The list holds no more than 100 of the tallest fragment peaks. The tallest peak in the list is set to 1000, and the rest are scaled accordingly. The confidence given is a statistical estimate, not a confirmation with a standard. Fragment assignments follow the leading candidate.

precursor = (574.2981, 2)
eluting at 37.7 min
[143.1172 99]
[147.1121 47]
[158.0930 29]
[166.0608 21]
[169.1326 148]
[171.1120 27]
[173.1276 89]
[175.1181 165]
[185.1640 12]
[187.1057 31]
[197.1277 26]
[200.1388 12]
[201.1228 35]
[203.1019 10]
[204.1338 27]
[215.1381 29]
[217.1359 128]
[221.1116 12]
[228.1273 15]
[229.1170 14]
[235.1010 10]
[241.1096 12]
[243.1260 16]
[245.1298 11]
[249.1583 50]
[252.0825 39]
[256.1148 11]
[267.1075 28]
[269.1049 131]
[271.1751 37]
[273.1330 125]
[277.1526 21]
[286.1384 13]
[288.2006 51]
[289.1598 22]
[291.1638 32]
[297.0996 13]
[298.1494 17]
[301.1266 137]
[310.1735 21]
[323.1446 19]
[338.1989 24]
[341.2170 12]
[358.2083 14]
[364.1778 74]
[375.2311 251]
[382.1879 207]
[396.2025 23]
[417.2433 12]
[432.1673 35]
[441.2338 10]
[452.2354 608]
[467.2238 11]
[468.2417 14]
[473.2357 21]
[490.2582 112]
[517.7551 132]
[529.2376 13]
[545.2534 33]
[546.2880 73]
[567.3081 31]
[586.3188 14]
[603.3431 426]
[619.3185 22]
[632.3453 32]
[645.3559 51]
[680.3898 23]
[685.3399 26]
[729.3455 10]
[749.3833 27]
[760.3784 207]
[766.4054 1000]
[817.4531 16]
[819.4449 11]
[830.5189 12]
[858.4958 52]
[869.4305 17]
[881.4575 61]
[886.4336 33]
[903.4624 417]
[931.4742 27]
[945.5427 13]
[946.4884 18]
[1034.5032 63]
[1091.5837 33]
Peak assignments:
- 175.1181: y1
- 288.2006: y2
- 375.2311: y3
- 490.2582: y4
- 603.3431: y5
- 766.4054: y6
- 903.4624: y7
- 452.2354: y7++
- 1034.5032: y8
- 517.7551: y8++
- 245.1298: b2
- 382.1879: b3
- 545.2534: b4
- 273.1330: b4++
- 158.0930: y1-NH3
- 271.1751: y2-NH3
- 358.2083: y3-NH3
- 473.2357: y4-NH3
- 586.3188: y5-NH3
- 749.3833: y6-NH3
- 886.4336: y7-NH3
- 364.1778: b3-H2O
- 217.1359: a2
- 173.1276: internal SL-CO
- 201.1228: internal SL
- 229.1170: internal ID
- 241.1096: internal MH-CO
- 249.1583: internal YI-CO
- 269.1049: internal MH
- 277.1526: internal YI
- 301.1266: internal HY
- 432.1673: internal MHY
- 529.2376: internal HYID
Likeliest peptide: IMHYIDSLR (99%)
Bond coverage: 8 of 8

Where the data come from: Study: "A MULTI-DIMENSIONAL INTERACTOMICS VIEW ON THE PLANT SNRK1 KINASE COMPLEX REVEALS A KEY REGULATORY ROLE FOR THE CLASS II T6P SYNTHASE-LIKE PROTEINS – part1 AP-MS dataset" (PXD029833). organism=Arabidopsis thaliana. The digestion used trypsin.